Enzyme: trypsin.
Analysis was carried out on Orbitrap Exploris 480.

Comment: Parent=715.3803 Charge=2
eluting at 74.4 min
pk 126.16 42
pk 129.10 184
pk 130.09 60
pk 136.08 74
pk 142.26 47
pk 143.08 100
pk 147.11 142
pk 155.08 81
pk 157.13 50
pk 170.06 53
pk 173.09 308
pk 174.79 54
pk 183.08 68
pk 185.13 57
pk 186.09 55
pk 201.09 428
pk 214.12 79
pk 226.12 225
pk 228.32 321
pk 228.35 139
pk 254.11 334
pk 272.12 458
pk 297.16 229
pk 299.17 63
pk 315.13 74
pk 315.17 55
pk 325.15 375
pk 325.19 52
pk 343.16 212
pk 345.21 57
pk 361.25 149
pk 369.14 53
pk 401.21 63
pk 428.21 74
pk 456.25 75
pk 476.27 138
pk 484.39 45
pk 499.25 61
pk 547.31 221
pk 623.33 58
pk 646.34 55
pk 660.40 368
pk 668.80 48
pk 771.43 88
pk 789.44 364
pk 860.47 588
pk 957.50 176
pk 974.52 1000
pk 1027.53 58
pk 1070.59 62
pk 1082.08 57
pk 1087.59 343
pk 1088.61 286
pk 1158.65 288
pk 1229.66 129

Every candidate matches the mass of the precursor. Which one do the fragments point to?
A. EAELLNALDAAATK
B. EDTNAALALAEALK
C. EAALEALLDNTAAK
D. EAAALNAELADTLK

Pick D, EAAALNAELADTLK. b and y ions that find a matching peak: 3 for A, 1 for B, 5 for C and 15 for D.

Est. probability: 99%
Annotation: 129.10 -> y1-H2O | 130.09 -> y1-NH3 | 143.08 -> internal-AA | 147.11 -> y1 | 173.09 -> a2 | 183.08 -> b2-H2O | 186.09 -> internal-NA | 201.09 -> b2 | 214.12 -> internal-AAA | 254.11 -> b3-H2O | 272.12 -> b3 | 299.17 -> internal-ALN | 315.17 -> a4 | 325.15 -> b4-H2O | 343.16 -> b4 | 361.25 -> y3 | 401.21 -> internal-LADT | 428.21 -> internal-LNAE | 456.25 -> b5 | 476.27 -> y4 | 547.31 -> y5 | 660.40 -> y6 | 771.43 -> y7-H2O | 789.44 -> y7 | 860.47 -> y8 | 957.50 -> y9-NH3 | 974.52 -> y9 | 1070.59 -> y10-NH3 | 1087.59 -> y10 | 1158.65 -> y11 | 1229.66 -> y12